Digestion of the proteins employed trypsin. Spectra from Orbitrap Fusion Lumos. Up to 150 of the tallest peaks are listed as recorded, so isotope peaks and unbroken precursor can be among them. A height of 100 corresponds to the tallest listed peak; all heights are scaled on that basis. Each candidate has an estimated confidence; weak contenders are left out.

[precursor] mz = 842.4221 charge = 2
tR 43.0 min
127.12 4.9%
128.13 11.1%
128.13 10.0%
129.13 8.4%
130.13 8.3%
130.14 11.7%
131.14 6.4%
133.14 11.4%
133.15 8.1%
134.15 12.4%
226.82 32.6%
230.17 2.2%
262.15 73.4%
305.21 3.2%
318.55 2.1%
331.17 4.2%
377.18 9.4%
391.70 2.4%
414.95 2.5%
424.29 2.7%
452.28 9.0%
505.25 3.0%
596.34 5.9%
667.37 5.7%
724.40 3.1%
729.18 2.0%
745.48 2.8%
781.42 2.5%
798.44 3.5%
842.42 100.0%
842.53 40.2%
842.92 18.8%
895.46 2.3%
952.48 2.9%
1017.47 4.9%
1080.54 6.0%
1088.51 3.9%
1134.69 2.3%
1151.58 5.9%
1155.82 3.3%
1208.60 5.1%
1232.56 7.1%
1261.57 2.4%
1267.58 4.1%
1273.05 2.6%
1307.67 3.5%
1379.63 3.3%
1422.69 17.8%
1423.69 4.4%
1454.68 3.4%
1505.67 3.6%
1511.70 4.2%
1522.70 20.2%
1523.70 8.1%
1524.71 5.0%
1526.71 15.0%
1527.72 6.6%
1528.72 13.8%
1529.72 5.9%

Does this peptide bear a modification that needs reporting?
Yes. Reportable: a TMTpro tag on the N-terminus and deamidation on N15.

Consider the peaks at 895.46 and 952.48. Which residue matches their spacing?
Here the gap is 57.02, a match for glycine (G) with its residue mass of 57.02.

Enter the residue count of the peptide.
The peptide has 17 residues.

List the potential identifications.
  [+304.2071]-FGSAGGGGGGAAGVN[+0.9840]SR, confident, 99%

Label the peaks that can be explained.
127.12: tag reporter, 128.13: tag reporter, 128.13: tag reporter, 129.13: tag reporter, 130.13: tag reporter, 130.14: tag reporter, 131.14: tag reporter, 133.14: tag reporter, 133.15: tag reporter, 134.15: tag reporter, 262.15: y2, 305.21: intact tag, 377.18: y3, 424.29: a1, 452.28: b1, 596.34: b3, 667.37: b4, 724.40: b5, 781.42: b6, 842.42: prec^2+, 842.92: prec^2+ 13C, 895.46: b8, 952.48: b9, 1017.47: y13, 1080.54: b11, 1088.51: y14, 1151.58: b12, 1208.60: b13, 1232.56: y16, 1307.67: b14, 1422.69: b15, 1423.69: b15 13C

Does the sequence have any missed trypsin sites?
There are none.